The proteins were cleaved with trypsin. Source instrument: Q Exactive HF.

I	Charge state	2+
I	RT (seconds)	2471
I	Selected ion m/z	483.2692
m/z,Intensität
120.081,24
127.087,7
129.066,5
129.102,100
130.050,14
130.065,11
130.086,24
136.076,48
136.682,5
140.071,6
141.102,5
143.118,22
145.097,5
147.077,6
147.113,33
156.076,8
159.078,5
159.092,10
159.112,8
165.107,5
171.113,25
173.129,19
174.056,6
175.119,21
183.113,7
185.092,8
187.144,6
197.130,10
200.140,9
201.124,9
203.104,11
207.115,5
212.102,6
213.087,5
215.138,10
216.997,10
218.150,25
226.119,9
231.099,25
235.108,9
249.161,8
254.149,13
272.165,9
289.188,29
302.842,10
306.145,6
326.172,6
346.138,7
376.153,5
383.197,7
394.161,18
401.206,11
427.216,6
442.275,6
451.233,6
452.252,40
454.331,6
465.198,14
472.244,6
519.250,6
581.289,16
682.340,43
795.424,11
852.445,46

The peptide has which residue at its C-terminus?
Lysine (K).

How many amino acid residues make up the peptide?
Length: 9 residues.

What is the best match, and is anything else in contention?
IGITEYAAK - 0.99

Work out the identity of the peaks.
147.113: y1
218.150: y2
289.188: y3
452.252: y4
581.289: y5
682.340: y6
795.424: y7
852.445: y8
171.113: b2
129.102: y1-H2O
130.086: y1-NH3
200.140: y2-H2O
201.124: y2-NH3
143.118: a2
187.144: internal-IT-CO
197.130: internal-IT-H2O
203.104: internal-TE-CO
213.087: internal-TE-H2O
215.138: internal-IT
231.099: internal-TE
235.108: internal-YA
306.145: internal-YAA
376.153: internal-TEY-H2O
394.161: internal-TEY
401.206: internal-GITE
465.198: internal-TEYA
136.076: imm Y

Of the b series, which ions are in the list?
b2.